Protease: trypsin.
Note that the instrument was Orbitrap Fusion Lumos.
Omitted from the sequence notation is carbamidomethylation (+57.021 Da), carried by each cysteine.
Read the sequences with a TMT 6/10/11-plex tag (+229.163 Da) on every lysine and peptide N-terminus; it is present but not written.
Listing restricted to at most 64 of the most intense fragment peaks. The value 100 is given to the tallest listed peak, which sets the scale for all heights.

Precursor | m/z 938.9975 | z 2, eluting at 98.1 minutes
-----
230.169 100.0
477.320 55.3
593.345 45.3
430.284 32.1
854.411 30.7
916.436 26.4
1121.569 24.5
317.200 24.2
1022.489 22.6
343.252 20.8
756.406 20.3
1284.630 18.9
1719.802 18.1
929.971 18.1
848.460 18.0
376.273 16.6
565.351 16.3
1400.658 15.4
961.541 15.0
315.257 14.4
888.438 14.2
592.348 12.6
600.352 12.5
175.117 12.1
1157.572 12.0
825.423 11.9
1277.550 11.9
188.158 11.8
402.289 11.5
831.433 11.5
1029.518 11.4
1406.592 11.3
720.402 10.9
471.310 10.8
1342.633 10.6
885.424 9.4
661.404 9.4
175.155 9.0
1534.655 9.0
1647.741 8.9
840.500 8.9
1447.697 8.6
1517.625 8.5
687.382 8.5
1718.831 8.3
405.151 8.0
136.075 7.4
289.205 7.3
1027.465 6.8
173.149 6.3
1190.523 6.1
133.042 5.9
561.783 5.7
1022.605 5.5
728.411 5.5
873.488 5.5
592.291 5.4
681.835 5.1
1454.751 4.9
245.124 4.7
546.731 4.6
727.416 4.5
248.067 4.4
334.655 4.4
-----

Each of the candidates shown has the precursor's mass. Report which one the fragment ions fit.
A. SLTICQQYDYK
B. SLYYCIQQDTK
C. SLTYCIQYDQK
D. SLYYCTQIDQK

The answer is B.

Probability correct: 0.99
Identified fragments: 230.17 (cleaved tag); 477.32 (y2); 593.35 (b3); 430.28 (b2); 916.44 (b5); 1121.57 (y7); 317.20 (b1); 756.41 (b4); 1284.63 (y8); 848.46 (y5); 376.27 (y1); 565.35 (a3); 1400.66 (b9); 961.54 (y6); 888.44 (a5); 592.35 (y3); 1157.57 (b7); 402.29 (a2); 831.43 (y5-NH3); 1029.52 (b6); 720.40 (y4); 1447.70 (y9); 136.08 (Y immonium); 289.21 (a1); 133.04 (C(cam) immonium); 728.41 (a4)